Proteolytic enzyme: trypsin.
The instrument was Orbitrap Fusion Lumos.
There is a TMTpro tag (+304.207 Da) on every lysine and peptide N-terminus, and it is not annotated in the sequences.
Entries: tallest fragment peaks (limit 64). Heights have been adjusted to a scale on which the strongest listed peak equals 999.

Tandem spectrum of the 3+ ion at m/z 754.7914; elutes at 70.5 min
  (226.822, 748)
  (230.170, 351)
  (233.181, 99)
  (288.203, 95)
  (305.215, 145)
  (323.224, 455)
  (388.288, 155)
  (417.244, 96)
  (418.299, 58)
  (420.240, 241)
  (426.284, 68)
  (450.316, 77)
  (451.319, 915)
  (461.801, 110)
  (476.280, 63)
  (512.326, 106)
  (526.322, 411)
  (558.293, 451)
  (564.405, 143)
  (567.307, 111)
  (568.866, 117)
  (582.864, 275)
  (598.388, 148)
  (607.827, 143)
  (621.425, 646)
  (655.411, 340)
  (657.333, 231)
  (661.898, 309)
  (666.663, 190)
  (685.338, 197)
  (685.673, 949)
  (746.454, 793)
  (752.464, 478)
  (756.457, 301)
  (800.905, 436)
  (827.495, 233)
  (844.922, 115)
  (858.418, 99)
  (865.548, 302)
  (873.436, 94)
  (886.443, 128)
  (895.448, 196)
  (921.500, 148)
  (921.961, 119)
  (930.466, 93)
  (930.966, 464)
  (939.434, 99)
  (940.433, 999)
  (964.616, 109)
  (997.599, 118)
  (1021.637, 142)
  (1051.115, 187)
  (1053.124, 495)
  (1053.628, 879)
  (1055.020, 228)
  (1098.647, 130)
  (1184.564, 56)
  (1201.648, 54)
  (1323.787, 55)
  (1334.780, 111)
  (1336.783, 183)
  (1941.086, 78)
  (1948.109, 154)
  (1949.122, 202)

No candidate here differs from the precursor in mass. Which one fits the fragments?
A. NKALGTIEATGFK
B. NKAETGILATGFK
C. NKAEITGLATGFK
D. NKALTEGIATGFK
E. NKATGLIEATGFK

Answer: C, NKAEITGLATGFK.

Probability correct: 99%
Labelled peaks: 451.319 y1; 526.322 b4++; 655.411 y3; 661.898 b7++; 756.457 y4; 582.864 b5++; 827.495 y5; 598.388 y2; 305.215 tag ion; 1098.647 y8; 997.599 y7; 461.801 b3++; 426.284 b2++